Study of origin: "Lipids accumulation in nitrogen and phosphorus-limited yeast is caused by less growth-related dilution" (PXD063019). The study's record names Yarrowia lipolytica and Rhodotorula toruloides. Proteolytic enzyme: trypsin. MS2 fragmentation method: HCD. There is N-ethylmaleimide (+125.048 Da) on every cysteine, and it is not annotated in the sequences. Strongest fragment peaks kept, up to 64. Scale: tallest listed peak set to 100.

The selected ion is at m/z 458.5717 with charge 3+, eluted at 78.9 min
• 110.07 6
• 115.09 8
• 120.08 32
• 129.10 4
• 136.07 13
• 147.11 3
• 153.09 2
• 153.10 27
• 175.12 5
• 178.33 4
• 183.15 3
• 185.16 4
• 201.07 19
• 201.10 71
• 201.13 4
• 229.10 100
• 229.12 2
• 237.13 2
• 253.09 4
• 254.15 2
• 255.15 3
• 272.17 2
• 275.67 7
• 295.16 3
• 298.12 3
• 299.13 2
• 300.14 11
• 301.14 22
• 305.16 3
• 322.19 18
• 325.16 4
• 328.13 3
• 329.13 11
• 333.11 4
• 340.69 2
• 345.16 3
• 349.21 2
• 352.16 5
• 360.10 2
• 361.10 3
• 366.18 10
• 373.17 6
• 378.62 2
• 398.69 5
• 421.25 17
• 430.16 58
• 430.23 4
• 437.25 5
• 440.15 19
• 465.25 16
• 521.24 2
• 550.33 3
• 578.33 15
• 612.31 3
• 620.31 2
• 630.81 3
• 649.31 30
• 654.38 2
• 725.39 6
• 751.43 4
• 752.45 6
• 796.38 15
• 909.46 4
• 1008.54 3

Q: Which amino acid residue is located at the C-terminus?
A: Residue: arginine (R).

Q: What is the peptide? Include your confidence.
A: IDHVIFCVFR
Conf.: high

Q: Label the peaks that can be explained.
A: 110.07 immonium H | 120.08 immonium F | 175.12 y1 | 201.13 a2 | 305.16 y2-NH3 | 322.19 y2 | 325.16 y4²⁺ | 352.16 int(DHV) | 366.18 b3 | 398.69 y5²⁺ | 421.25 y3 | 437.25 a4 | 465.25 b4 | 578.33 b5 | 630.81 y9²⁺ | 649.31 y4 | 725.39 b6 | 796.38 y5 | 909.46 y6 | 1008.54 y7